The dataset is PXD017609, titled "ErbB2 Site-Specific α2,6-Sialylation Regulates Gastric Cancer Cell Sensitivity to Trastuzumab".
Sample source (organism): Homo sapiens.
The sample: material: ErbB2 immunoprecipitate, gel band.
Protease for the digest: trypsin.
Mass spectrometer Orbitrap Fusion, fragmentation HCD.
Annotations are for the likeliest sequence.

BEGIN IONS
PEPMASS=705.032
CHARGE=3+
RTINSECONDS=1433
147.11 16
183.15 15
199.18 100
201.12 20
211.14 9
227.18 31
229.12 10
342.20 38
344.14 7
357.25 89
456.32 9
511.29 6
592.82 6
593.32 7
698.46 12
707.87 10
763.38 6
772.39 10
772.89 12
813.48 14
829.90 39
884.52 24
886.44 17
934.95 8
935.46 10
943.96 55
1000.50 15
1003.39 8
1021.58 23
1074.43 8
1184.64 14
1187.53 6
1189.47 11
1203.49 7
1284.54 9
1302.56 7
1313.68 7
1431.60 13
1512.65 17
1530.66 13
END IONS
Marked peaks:
147.11	y1
357.25	y3
456.32	y4
698.46	y7
813.48	y8
884.52	y9
1021.58	y10
511.29	y10++
1184.64	y11
592.82	y11++
1313.68	y12
707.87	y13++
772.39	y14++
829.90	y15++
886.44	y16++
943.96	y17++
1000.50	y18++
227.18	b2
342.20	b3
763.38	y14-H2O++
934.95	y17-H2O++
199.18	a2
183.15	int(PI-CO)
201.12	int(LD-CO)
211.14	int(PI)
229.12	int(LD)
344.14	int(DID)
593.32	y11++ M+1
772.89	y14++ M+1
935.46	y17-H2O++ M+1
Possible identities:
  LLDIDETEYHADGGKVPIK (0.99)
Modified residues: none; Elemental formula: C94H149N23O32; Monoisotopic mass: 2112.0739 Da; Bonds covered: 15 of 18; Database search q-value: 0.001; Species: Homo sapiens; Measured neutral mass: 2112.074 Da; Residues whose order the peaks leave open: G13-K15, P17-I18